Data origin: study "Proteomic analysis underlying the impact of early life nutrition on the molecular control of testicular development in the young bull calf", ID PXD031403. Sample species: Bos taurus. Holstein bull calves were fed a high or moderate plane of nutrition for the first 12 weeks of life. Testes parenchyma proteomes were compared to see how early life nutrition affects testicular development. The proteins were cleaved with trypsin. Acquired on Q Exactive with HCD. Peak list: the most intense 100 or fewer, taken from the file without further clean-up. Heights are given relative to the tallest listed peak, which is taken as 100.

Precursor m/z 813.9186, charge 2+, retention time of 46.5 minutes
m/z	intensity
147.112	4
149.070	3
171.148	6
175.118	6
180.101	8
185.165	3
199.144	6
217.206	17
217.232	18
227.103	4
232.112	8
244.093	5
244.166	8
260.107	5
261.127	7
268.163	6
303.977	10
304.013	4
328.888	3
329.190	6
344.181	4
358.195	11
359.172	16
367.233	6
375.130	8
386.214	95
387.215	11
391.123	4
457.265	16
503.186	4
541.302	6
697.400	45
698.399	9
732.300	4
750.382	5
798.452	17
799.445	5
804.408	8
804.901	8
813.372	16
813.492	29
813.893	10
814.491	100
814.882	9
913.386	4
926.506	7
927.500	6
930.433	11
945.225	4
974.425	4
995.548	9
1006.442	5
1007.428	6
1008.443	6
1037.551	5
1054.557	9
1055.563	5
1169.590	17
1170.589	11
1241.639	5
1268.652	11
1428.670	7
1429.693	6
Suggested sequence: VVC[Carbamidomethyl]VDQQTPTIPNR
Assignment confidence: near certain, 99%
Next best: none close
Error: +1.9 ppm; Share of listed intensity explained: 46%; Backbone bonds with an ion: 9 of 13; Taxon: Bos taurus; Measured neutral mass: 1625.823 Da; Residues the ladder does not order: P9-I11, P12-N13
Peak annotations: 171.148 -> a2, 175.118 -> y1, 199.144 -> b2, 232.112 -> int(VC[Carbamidomethyl]-28), 244.093 -> int(DQ), 260.107 -> int(VC[Carbamidomethyl]), 359.172 -> b3, 375.130 -> int(C[Carbamidomethyl]VD), 386.214 -> y3, 387.215 -> y3 isotope, 697.400 -> y6, 698.399 -> y6 isotope, 798.452 -> y7, 804.901 -> precursor-18^2, 926.506 -> y8, 930.433 -> b8, 1037.551 -> y9-17, 1054.557 -> y9, 1055.563 -> y9 isotope, 1169.590 -> y10, 1170.589 -> y10 isotope, 1268.652 -> y11, 1428.670 -> y12